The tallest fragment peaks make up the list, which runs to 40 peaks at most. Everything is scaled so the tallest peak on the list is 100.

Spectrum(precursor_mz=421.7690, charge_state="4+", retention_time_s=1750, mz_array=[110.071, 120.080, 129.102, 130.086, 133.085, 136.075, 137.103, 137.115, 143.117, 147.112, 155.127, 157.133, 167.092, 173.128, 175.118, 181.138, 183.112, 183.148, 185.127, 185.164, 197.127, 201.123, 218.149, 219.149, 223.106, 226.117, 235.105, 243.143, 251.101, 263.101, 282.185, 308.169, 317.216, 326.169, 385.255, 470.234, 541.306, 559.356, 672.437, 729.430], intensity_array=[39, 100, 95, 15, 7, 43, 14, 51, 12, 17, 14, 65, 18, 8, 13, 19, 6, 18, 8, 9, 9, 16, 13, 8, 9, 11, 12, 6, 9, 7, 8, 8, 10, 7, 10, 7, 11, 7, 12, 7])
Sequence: AIKKPIDFVLNKVAK, 90%
PTMs: none | Molecular formula: C80H138N20O19 | Calculated monoisotopic mass: 1683.0447 Da | Protein: Zinc finger protein 800 (ZNF800, Q2TB10)
Peak identities:
- y1, 147.112
- y2, 218.149
- y3, 317.216
- y5, 559.356
- y6, 672.437
- b2, 185.127
- y1-H2O, 129.102
- y1-NH3, 130.086
- y2-NH3, 201.123
- a2, 157.133
- int(PID), 326.169
- imm F, 120.080

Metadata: The sample originates from Homo sapiens. Recorded for this sample: material: primary proximal tubular epithelial cells; method: SILAC spike-in (heavy reference), Q Exactive. Fragmentation was carried out by HCD.